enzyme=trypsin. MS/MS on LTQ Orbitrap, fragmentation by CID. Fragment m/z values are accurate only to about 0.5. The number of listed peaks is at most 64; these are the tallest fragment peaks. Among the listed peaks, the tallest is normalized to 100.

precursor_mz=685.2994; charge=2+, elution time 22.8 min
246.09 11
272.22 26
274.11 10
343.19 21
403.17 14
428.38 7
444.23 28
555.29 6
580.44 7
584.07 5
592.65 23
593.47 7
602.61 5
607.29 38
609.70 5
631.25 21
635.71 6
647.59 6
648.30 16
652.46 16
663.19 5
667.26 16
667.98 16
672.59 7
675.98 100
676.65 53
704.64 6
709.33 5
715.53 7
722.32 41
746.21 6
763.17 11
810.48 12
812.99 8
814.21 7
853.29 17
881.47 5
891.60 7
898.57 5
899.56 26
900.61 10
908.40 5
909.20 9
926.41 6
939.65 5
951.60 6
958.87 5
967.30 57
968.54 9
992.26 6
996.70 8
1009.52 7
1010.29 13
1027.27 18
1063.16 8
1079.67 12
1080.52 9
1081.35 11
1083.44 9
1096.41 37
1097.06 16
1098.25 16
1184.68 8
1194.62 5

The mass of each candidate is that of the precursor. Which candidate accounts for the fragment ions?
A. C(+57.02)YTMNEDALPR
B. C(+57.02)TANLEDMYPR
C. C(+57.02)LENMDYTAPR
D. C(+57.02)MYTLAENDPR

Option C: C(+57.02)LENMDYTAPR. Matched b and y fragment ions: 3 for A, 3 for B, 15 for C and 3 for D.

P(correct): 99%
Annotation:
246.09	a2
272.22	y2
274.11	b2
343.19	y3
403.17	b3
444.23	y4
607.29	y5
631.25	b5-NH3
648.30	b5
675.98	prec-H2O++
722.32	y6
746.21	b6-NH3
763.17	b6
853.29	y7
908.40	b7-H2O
909.20	b7-NH3
926.41	b7
967.30	y8
1009.52	b8-H2O
1010.29	b8-NH3
1027.27	b8
1081.35	b9-NH3
1096.41	y9
1098.25	b9